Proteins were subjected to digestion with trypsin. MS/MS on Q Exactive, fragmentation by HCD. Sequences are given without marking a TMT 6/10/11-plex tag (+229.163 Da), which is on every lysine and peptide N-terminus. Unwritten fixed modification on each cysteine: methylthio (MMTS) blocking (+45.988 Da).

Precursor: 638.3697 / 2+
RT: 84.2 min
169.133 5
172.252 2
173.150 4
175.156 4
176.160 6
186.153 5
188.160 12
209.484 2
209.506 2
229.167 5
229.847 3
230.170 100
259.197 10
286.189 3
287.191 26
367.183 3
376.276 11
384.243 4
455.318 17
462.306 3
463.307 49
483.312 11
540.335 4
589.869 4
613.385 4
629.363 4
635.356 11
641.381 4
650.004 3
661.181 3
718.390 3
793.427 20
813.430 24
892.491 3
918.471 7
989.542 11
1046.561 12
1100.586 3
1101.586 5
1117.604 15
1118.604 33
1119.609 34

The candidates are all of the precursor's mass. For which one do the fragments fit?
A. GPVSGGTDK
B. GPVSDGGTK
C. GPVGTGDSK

Option: C; peptide: GPVGTGDSK. The b and y ions that match come to 7 for A, 7 for B and 12 for C.

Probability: 99%
Peak labels: whole tag at 230.17, a1 at 259.20, b1 at 287.19, y1 at 376.28, b2 at 384.24, a3 at 455.32, y2 at 463.31, b3 at 483.31, b4 at 540.34, a5 at 613.39, p-H2O++ at 629.36, y4 at 635.36, b5 at 641.38, y5-H2O at 718.39, y6 at 793.43, b7 at 813.43, y7 at 892.49, y8 at 989.54